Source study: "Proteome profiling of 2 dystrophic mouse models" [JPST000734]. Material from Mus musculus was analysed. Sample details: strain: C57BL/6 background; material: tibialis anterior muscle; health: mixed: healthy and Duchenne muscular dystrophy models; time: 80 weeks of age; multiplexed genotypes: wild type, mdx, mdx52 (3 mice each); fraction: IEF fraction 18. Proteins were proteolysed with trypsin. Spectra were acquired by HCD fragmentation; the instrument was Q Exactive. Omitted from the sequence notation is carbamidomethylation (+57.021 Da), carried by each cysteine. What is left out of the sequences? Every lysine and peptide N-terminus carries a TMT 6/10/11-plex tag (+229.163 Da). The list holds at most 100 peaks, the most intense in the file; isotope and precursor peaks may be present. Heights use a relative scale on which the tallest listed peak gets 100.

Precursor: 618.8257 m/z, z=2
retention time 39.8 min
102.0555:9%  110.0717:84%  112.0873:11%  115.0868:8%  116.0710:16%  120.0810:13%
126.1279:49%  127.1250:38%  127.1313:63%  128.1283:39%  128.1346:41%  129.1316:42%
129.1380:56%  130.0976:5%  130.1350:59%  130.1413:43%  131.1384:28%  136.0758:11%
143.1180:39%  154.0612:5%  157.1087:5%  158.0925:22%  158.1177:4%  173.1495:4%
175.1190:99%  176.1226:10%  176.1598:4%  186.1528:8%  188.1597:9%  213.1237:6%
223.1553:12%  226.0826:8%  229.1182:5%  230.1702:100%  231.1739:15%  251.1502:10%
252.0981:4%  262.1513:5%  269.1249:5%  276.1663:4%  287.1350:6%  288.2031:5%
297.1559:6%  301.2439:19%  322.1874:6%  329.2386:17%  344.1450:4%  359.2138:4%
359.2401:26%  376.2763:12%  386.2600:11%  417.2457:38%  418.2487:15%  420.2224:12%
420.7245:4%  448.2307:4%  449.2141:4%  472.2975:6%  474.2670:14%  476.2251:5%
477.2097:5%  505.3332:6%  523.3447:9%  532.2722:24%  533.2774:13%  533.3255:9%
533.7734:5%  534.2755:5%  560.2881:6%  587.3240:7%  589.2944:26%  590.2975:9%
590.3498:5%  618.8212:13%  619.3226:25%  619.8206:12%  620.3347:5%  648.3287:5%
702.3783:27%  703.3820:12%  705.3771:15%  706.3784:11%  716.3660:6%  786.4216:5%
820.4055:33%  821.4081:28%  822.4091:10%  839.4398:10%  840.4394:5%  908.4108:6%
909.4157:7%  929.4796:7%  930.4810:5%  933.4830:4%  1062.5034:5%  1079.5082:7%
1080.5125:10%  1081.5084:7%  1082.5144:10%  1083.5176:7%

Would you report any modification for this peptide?
Yes. To report: deamidation on N5.

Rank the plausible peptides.
VGFGN[Deamidated]DLER (99%)

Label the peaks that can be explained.
175.1190 (y1) | 417.2457 (y3) | 532.2722 (y4) | 908.4108 (y8) | 329.2386 (b1) | 386.2600 (b2) | 533.3255 (b3) | 590.3498 (b4) | 705.3771 (b5) | 820.4055 (b6) | 933.4830 (b7) | 157.1087 (y1-H2O) | 158.0925 (y1-NH3) | 287.1350 (y2-NH3) | 301.2439 (a1) | 505.3332 (a3) | 618.8212 (precursor^2) | 344.1450 (int(N[Deamidated]DL)) | 102.0555 (immonium E) | 112.0873 (immonium R-NH3) | 120.0810 (immonium F) | 230.1702 (tag ion) | 126.1279 (reporter ion) | 127.1250 (reporter ion) | 127.1313 (reporter ion) | 128.1283 (reporter ion) | 128.1346 (reporter ion) | 129.1316 (reporter ion) | 129.1380 (reporter ion) | 130.1350 (reporter ion) | 130.1413 (reporter ion) | 131.1384 (reporter ion) | 176.1226 (y1 M+1) | 231.1739 (tag ion M+1) | 418.2487 (y3 M+1) | 533.2774 (y4 M+1) | 534.2755 (y4 M+2) | 706.3784 (b5 M+1) | 821.4081 (b6 M+1) | 822.4091 (b6 M+2)

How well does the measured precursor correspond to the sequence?
From the calculated m/z, 618.8247, an error of +1.6 ppm follows.